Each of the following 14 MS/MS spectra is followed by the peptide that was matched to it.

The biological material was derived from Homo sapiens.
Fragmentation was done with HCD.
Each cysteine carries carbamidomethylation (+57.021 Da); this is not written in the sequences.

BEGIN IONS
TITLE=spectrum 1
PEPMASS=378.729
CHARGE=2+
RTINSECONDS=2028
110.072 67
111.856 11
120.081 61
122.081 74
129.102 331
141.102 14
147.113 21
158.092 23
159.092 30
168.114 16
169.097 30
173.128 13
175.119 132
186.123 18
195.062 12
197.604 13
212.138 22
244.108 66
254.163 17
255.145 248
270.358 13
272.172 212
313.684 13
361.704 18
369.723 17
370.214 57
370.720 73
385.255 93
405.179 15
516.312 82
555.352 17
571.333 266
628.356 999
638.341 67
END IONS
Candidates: {"KGWIPR": "secure"}
Peak labels: y1 = 175.119, y2 = 272.172, y3 = 385.255, y4 = 571.333, y5 = 628.356, b2 = 186.123, y1-NH3 = 158.092, y2-NH3 = 255.145, b2-H2O = 168.114, b2-NH3 = 169.097, precursor-H2O²⁺ = 369.723, precursor-NH3²⁺ = 370.214, int(GW) = 244.108, immonium W = 159.092

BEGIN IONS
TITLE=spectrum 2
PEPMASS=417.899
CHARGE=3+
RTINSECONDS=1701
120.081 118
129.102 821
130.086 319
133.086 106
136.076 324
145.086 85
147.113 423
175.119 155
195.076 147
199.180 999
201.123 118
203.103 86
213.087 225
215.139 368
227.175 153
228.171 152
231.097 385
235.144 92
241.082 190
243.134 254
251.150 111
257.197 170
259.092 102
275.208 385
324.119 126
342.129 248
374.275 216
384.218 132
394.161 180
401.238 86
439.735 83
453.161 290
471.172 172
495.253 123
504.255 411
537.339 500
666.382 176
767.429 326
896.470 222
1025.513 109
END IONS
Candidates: {"IIEETEYVKK": "secure"}
Peak labels: y1 = 147.113, y2 = 275.208, y3 = 374.275, y4 = 537.339, y5 = 666.382, y6 = 767.429, y6²⁺ = 384.218, y7 = 896.470, y8 = 1025.513, b2 = 227.175, y1-H2O = 129.102, y1-NH3 = 130.086, y2-H2O = 257.197, y7-H2O²⁺ = 439.735, y8-H2O²⁺ = 504.255, a2 = 199.180, int(ET-CO) = 203.103, int(ET-H2O) = 213.087, int(IE-CO) = 215.139, int(VK) = 228.171, int(ET) = 231.097, int(EE-H2O) = 241.082, int(IE) = 243.134, int(EE) = 259.092, int(TEY) = 394.161, immonium Y = 136.076

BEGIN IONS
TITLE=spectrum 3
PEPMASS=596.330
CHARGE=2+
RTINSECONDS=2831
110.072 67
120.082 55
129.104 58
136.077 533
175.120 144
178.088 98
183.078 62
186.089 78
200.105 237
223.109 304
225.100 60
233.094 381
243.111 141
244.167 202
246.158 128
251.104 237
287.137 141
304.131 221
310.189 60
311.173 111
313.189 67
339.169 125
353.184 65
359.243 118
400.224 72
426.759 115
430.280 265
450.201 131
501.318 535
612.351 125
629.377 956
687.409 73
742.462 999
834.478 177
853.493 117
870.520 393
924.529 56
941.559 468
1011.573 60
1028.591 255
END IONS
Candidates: {"YSAQLQAALAR": "secure"}
Peak labels: y1 = 175.120, y2 = 246.158, y3 = 359.243, y4 = 430.280, y5 = 501.318, y6 = 629.377, y7 = 742.462, y8 = 870.520, y9 = 941.559, y10 = 1028.591, b2 = 251.104, b4 = 450.201, y6-NH3 = 612.351, y8-NH3 = 853.493, y9-NH3 = 924.529, y10-NH3 = 1011.573, b2-H2O = 233.094, b3-H2O = 304.131, a2 = 223.109, int(AQ) = 200.105, int(SAQ) = 287.137, int(AQL) = 313.189, int(SAQL) = 400.224, immonium Y = 136.077

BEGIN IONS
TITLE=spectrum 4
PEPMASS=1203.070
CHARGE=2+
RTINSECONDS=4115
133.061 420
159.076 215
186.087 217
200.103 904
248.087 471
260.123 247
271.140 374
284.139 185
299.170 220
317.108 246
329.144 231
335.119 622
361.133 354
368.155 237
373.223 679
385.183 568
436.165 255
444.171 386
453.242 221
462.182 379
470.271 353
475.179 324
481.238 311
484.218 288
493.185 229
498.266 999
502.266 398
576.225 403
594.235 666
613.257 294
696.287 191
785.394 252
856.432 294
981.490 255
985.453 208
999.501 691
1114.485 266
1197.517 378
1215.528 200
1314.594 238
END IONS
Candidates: {"AQANLPFKEPWAEETVTGTSDN": "probable"}
Peak labels: y1 = 133.061, y2 = 248.087, y3 = 335.119, y4 = 436.165, y5 = 493.185, y6 = 594.235, b2 = 200.103, b3 = 271.140, b4 = 385.183, b5 = 498.266, y3-H2O = 317.108, y5-H2O = 475.179, y6-H2O = 576.225, b4-NH3 = 368.155, b5-NH3 = 481.238, a5 = 470.271, int(TG) = 159.076, int(AN) = 186.087, int(TGT) = 260.123, int(PW) = 284.139, int(ANL) = 299.170, int(GTSD) = 361.133, int(PFK) = 373.223, int(EPWA) = 484.218, int(PFKE) = 502.266, int(PWAEE) = 613.257, int(PFKEPW) = 785.394

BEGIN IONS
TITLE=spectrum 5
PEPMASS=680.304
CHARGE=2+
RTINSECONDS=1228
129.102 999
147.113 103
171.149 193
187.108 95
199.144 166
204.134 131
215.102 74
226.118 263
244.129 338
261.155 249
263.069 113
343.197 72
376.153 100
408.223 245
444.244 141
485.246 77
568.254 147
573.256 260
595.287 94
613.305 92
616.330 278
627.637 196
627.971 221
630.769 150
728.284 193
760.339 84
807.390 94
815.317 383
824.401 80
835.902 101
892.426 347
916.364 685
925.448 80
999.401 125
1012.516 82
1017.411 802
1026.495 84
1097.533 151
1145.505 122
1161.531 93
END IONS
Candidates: {"VDKTTSCCFGGK": "secure"}
Peak labels: y1 = 147.113, y2 = 204.134, y3 = 261.155, y4 = 408.223, y5 = 568.254, y6 = 728.284, y7 = 815.317, y8 = 916.364, y9 = 1017.411, y10 = 1145.505, y10²⁺ = 573.256, y11²⁺ = 630.769, b2 = 215.102, b3 = 343.197, b4 = 444.244, y1-H2O = 129.102, y3-NH3 = 244.129, y9-H2O = 999.401, a2 = 187.108

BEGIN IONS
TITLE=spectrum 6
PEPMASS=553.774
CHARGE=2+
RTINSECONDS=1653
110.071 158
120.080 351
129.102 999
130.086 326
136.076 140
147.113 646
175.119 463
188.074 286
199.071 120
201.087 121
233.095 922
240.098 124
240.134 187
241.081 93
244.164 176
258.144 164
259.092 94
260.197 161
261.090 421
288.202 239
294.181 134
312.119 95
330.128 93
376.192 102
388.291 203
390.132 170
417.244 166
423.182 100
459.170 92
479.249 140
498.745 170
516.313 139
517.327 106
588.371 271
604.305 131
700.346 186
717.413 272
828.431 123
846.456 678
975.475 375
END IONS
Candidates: {"MEEEAEKLK": "secure"}
Peak labels: y1 = 147.113, y2 = 260.197, y3 = 388.291, y5 = 588.371, y6 = 717.413, y7 = 846.456, b2 = 261.090, b3 = 390.132, y1-H2O = 129.102, y1-NH3 = 130.086, y8-H2O²⁺ = 479.249, a2 = 233.095, int(EA) = 201.087, int(EK-H2O) = 240.134, int(EE-H2O) = 241.081, int(EK) = 258.144, int(EE) = 259.092, int(EEA-H2O) = 312.119, int(EEA) = 330.128, int(EEEA) = 459.170

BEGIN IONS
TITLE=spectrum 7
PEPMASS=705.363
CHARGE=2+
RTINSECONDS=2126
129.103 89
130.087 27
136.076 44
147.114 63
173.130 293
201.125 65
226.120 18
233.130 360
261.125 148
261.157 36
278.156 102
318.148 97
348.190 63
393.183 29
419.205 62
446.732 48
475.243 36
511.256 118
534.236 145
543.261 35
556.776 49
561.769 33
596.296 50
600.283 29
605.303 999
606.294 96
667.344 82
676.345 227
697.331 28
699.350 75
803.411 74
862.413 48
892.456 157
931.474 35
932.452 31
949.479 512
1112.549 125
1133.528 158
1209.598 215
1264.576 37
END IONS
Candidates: {"TVPYGPQGVYSNK": "secure"}
Peak labels: y1 = 147.114, y2 = 261.157, y3 = 348.190, y4 = 511.256, y6 = 667.344, y8 = 892.456, y8²⁺ = 446.732, y9 = 949.479, y9²⁺ = 475.243, y10 = 1112.549, y10²⁺ = 556.776, y11 = 1209.598, y11²⁺ = 605.303, b2 = 201.125, y1-H2O = 129.103, y1-NH3 = 130.087, y9-H2O = 931.474, y9-NH3 = 932.452, y11-H2O²⁺ = 596.296, a2 = 173.130, int(PQ) = 226.120, int(PY-CO) = 233.130, int(PY) = 261.125, int(PYG) = 318.148, int(PYGPQ) = 543.261, int(PYGPQG) = 600.283, immonium Y = 136.076

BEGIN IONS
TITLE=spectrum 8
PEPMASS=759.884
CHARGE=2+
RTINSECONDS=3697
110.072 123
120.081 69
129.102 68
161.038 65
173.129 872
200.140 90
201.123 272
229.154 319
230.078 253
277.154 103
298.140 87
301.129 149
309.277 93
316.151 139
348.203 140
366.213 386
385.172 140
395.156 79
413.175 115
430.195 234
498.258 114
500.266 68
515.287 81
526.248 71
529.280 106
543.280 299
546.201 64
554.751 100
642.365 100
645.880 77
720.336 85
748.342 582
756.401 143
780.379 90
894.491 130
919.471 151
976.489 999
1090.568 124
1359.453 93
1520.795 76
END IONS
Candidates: {"SLDNLGYNLYHPL": "secure"}
Peak labels: y2 = 229.154, y3 = 366.213, y4 = 529.280, y5 = 642.365, y6 = 756.401, y7 = 919.471, y8 = 976.489, b2 = 201.123, b3 = 316.151, b4 = 430.195, b5 = 543.280, y3-H2O = 348.203, b3-H2O = 298.140, b4-NH3 = 413.175, b5-NH3 = 526.248, a2 = 173.129, a5 = 515.287, int(DN) = 230.078, int(LY) = 277.154, int(YH) = 301.129, immonium H = 110.072

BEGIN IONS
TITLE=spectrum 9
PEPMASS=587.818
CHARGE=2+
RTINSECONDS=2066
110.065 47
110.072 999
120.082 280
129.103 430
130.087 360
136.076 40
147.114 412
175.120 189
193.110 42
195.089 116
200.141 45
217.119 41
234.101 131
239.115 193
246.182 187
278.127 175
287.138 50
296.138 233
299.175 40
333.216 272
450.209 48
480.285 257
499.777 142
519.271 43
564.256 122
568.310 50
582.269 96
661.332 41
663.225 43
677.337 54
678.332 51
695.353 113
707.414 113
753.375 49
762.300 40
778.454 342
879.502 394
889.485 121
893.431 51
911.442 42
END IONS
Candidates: {"TGHTANIFSVK": "secure"}
Peak labels: y1 = 147.114, y2 = 246.182, y3 = 333.216, y4 = 480.285, y6 = 707.414, y7 = 778.454, y8 = 879.502, b3 = 296.138, b6 = 582.269, b7 = 695.353, y1-H2O = 129.103, y1-NH3 = 130.087, y9-H2O²⁺ = 499.777, b3-H2O = 278.127, b5-H2O = 450.209, b6-H2O = 564.256, b7-H2O = 677.337, b7-NH3 = 678.332, b9-H2O = 911.442, int(GH) = 195.089, int(HT) = 239.115, int(TAN) = 287.138, int(ANI) = 299.175, immonium H = 110.072, immonium F = 120.082

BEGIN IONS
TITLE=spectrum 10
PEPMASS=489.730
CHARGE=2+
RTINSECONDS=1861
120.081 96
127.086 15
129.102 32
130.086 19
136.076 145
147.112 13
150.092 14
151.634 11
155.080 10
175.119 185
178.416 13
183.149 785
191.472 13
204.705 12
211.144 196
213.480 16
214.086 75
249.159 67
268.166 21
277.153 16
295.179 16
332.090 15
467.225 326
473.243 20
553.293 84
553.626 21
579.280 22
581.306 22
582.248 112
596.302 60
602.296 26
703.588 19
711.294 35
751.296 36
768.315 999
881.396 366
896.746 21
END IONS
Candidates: {"PLGEDYER": "secure"}
Peak labels: y1 = 175.119, y3 = 467.225, y4 = 582.248, y5 = 711.294, y6 = 768.315, y7 = 881.396, b2 = 211.144, b3 = 268.166, y6-NH3 = 751.296, a2 = 183.149, immonium Y = 136.076

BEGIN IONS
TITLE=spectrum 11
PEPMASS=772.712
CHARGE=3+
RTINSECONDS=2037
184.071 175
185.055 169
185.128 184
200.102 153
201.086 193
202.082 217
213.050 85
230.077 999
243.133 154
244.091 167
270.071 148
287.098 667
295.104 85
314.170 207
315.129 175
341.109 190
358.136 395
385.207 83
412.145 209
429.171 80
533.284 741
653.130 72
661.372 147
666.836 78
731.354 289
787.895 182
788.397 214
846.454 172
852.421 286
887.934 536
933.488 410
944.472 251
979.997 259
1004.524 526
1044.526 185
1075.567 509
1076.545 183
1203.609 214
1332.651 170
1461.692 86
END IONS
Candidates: {"NDGAALAELEEQAASANKPNFR": "secure"}
Peak labels: y4 = 533.284, y5 = 661.372, y7 = 846.454, y8 = 933.488, y9 = 1004.524, y10 = 1075.567, y11 = 1203.609, y12 = 1332.651, y12²⁺ = 666.836, y13 = 1461.692, y13²⁺ = 731.354, y14²⁺ = 787.895, y15²⁺ = 852.421, y16²⁺ = 887.934, y17²⁺ = 944.472, y18²⁺ = 979.997, b2 = 230.077, b3 = 287.098, b4 = 358.136, b5 = 429.171, b2-NH3 = 213.050, b3-NH3 = 270.071, b4-NH3 = 341.109, b5-NH3 = 412.145, a2 = 202.082, int(AL) = 185.128, int(QA) = 200.102, int(AE) = 201.086, int(EL) = 243.133, int(DGA) = 244.091, int(LAE) = 314.170, int(DGAA) = 315.129, int(ALAE) = 385.207, y14²⁺ 13C = 788.397

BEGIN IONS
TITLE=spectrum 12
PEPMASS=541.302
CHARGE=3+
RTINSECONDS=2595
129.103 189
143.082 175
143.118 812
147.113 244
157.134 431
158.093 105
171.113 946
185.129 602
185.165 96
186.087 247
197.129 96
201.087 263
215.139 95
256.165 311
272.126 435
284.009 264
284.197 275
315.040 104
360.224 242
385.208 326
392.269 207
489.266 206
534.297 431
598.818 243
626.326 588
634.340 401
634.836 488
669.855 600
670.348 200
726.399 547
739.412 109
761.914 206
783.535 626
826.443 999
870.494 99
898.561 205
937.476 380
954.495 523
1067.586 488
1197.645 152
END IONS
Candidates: {"VALAAQ(deam)LQSIHENVK": "secure"}
Peak labels: y1 = 147.113, y3 = 360.224, y4 = 489.266, y5 = 626.326, y6 = 739.412, y7 = 826.443, y8 = 954.495, y9 = 1067.586, y9²⁺ = 534.297, y10²⁺ = 598.818, y11²⁺ = 634.340, y12²⁺ = 669.855, y13²⁺ = 726.399, y14²⁺ = 761.914, b2 = 171.113, b3 = 284.197, y1-H2O = 129.103, y8-NH3 = 937.476, a2 = 143.118, int(AA) = 143.082, int(AL-CO) = 157.134, int(AL) = 185.129, int(AQ(deam)) = 201.087, int(ALA) = 256.165, int(AAQ(deam)) = 272.126, int(LAAQ(deam)) = 385.208, y11²⁺ 13C = 634.836

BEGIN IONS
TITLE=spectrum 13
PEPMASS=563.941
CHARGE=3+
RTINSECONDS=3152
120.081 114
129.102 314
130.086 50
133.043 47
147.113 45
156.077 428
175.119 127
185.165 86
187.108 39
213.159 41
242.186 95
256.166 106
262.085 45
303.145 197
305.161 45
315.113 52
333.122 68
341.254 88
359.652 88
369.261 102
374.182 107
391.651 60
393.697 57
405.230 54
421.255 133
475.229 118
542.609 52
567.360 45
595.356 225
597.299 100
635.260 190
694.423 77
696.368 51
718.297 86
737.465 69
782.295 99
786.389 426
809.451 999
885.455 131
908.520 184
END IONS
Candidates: {"LVRPEVDVM(ox)CTAFH": "secure"}
Peak labels: y1 = 156.077, y2 = 303.145, y3 = 374.182, y4 = 475.229, y5 = 635.260, y6 = 782.295, y6²⁺ = 391.651, b2 = 213.159, b3 = 369.261, b5 = 595.356, b6 = 694.423, b7 = 809.451, b7²⁺ = 405.230, b8 = 908.520, y6-CH4SO = 718.297, y6-CH4SO²⁺ = 359.652, a2 = 185.165, a5 = 567.360, precursor-CH4SO³⁺ = 542.609, int(CT) = 262.085, int(CTA-H2O) = 315.113, int(CTA) = 333.122, immonium F = 120.081, immonium C(cam) = 133.043

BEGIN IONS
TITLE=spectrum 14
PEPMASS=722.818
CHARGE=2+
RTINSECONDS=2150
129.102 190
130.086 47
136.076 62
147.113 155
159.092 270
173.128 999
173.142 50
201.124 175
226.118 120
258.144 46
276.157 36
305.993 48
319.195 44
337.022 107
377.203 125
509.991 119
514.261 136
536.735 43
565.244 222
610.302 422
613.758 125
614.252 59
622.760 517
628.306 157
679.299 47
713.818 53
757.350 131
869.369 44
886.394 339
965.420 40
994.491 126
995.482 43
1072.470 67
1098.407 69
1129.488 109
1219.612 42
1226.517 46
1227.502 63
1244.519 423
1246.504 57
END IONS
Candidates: {"SLDGWEENHTEK": "secure"}
Peak labels: y1 = 147.113, y2 = 276.157, y3 = 377.203, y4 = 514.261, y5 = 628.306, y6 = 757.350, y7 = 886.394, y8 = 1072.470, y8²⁺ = 536.735, y9 = 1129.488, y9²⁺ = 565.244, y10 = 1244.519, y10²⁺ = 622.760, y11²⁺ = 679.299, b2 = 201.124, y1-H2O = 129.102, y1-NH3 = 130.086, y2-H2O = 258.144, y5-H2O = 610.302, y7-NH3 = 869.369, y10-H2O = 1226.517, y10-NH3 = 1227.502, y10-H2O²⁺ = 613.758, y10-NH3²⁺ = 614.252, a2 = 173.128, precursor-H2O²⁺ = 713.818, immonium W = 159.092